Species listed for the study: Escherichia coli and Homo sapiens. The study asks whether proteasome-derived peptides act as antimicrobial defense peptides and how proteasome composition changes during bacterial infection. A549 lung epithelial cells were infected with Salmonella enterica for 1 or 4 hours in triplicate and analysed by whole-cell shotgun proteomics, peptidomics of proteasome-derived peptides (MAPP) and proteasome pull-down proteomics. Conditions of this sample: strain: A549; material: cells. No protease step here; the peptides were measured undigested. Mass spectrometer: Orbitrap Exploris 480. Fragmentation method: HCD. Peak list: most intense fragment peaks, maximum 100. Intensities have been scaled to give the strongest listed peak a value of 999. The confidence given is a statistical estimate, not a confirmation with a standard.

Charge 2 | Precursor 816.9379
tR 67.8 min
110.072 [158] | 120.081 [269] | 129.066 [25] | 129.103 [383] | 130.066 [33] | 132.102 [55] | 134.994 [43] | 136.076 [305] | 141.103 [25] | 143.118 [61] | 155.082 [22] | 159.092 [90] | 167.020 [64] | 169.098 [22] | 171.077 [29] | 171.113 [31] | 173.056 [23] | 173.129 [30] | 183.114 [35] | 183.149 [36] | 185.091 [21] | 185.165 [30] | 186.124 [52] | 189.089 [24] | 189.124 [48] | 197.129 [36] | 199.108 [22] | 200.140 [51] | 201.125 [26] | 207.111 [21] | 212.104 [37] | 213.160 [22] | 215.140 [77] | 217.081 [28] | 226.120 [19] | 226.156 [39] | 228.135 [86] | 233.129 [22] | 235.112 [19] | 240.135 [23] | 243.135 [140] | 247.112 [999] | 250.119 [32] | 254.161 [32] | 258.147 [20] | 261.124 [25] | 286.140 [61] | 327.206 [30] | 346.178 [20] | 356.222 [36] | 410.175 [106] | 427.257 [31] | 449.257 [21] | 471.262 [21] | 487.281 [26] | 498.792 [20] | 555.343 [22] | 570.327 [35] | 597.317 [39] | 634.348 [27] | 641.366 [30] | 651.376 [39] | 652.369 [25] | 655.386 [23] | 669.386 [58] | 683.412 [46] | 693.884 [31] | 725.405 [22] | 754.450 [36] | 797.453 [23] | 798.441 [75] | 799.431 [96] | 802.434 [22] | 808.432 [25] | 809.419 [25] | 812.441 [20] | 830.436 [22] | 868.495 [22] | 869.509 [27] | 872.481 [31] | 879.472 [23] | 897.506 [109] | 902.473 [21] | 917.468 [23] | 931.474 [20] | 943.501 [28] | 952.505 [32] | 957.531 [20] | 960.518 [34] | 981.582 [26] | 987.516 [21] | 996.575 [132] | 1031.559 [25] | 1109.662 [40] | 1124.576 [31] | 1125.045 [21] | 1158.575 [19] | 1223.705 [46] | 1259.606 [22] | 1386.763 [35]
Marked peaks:
y2+	247.112
y3+	410.175
b2+	243.135
b3+	356.222
b4+	427.257
b6+	683.412
b7+	798.441
b8+	897.506
b8++	449.257
b9+	996.575
b9++	498.792
b10+	1109.662
b11+	1223.705
b12+	1386.763
b12++	693.884
a2+	215.140
a8+	869.509
parent-NH3++	808.432
internal-VL-CO	185.165
internal-AK	200.140
internal-VL	213.160
internal-LN	228.135
internal-YP-CO	233.129
internal-YP	261.124
internal-VLN	327.206
imm(Y)	136.076
Best candidate: LELAKQDVVLNYPM (prob. 0.99)
Modified residues: none; Chemical formula: C74H121N17O22S; Monoisotopic mass: 1631.8593 Da; Precursor error: +1.2 ppm; Intensity explained: 46%; Backbone bonds with an ion: 10 of 13; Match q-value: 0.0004; Source protein: 116 kDa U5 small nuclear ribonucleoprotein component (EFTUD2, Q15029); Position in protein: 959-972; Measured neutral mass: 1631.861 Da